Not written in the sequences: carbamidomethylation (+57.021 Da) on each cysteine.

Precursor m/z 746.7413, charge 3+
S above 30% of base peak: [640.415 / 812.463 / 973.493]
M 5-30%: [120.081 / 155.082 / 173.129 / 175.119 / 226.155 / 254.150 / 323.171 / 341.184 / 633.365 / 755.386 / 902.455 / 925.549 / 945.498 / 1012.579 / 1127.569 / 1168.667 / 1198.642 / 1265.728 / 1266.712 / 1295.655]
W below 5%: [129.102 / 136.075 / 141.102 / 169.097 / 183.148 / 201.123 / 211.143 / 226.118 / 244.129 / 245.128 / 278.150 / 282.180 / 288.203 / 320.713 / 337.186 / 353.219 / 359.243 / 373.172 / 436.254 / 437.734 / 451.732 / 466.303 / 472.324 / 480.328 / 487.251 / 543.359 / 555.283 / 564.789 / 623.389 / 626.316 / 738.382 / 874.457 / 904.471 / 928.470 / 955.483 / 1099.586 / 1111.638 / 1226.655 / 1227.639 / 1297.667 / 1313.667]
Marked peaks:
- y1, 175.119
- y2, 288.203
- y3, 359.243
- y4, 472.324
- y5, 543.359
- y6, 640.415
- y6^2, 320.713
- y8, 812.463
- y9, 925.549
- y10, 1012.579
- y11, 1111.638
- y12, 1168.667
- y13, 1265.728
- y13^2, 633.365
- b4, 480.328
- b6, 755.386
- b7, 902.455
- b7^2, 451.732
- b8, 973.493
- b8^2, 487.251
- b10, 1127.569
- b12, 1313.667
- y6-17, 623.389
- b8-18, 955.483
- b10-18^2, 555.283
- b12-18, 1295.655
- a7, 874.457
- a8, 945.498
- internal-AP-28, 141.102
- internal-PG, 155.082
- internal-AP, 169.097
- internal-SL-28, 173.129
- internal-PL-28, 183.148
- internal-SL, 201.123
- internal-PL, 211.143
- internal-APG, 226.118
- internal-GVS, 244.129
- internal-PGV, 254.150
- internal-PAL, 282.180
- internal-PGVS, 341.184
- internal-PALA, 353.219
- internal-SLGD, 373.172
- internal-PALAL, 466.303
- imm(F), 120.081
Likeliest peptide: RPLLCDFAPGVSLGDPALALR 0.99
Modifications: only the fixed ones; Precursor error: +1.3 ppm; Intensity explained: 86%; Neutral mass: 2237.202 Da

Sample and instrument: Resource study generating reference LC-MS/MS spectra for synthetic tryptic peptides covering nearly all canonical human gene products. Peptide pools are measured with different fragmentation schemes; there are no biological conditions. Recorded for this sample: run type: standard. Frag. method: HCD. Sample: chemically synthesised peptides.